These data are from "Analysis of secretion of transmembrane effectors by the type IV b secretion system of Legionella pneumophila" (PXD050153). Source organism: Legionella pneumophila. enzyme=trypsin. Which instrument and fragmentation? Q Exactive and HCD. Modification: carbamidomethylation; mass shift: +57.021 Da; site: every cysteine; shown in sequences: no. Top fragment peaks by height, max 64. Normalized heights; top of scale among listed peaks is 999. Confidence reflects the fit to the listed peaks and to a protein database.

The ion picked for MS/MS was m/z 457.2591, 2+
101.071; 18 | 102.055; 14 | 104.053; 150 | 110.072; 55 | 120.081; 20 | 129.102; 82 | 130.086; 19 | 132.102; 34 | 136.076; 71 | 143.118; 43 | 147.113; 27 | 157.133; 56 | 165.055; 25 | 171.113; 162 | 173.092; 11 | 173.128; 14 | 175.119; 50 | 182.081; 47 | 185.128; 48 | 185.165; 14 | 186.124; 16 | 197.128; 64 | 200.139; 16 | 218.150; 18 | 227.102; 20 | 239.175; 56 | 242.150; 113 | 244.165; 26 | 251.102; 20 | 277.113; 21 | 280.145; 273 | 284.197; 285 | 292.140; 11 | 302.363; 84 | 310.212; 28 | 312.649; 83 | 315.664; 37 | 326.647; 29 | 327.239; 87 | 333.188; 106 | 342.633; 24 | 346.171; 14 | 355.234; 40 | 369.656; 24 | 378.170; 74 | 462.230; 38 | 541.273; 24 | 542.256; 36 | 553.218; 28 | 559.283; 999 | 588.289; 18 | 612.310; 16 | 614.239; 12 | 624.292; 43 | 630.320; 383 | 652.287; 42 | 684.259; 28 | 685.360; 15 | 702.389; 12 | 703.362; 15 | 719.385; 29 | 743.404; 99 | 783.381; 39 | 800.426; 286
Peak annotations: y(1) at 175.119, y(3) at 333.188, y(4) at 462.230, y(5) at 559.283, y(5)++ at 280.145, y(6) at 630.320, y(6)++ at 315.664, y(7) at 743.404, y(8) at 800.426, b(2) at 171.113, b(3) at 284.197, b(4) at 355.234, y(5)-H2O at 541.273, y(5)-NH3 at 542.256, y(6)-H2O at 612.310, a(2) at 143.118, a(4) at 327.239, LA-CO internal at 157.133, LA internal at 185.128, PE internal at 227.102, GLA internal at 242.150, imm(E) at 102.055
Peptide call: LGLAPEGTR
Match probability: 0.99
Next best: none in contention
Modifications: none
Formula: C39H68N12O13
Share of listed intensity explained: 69%
Backbone bonds with an ion: 7 of 8
Neutral mass: 912.504 Da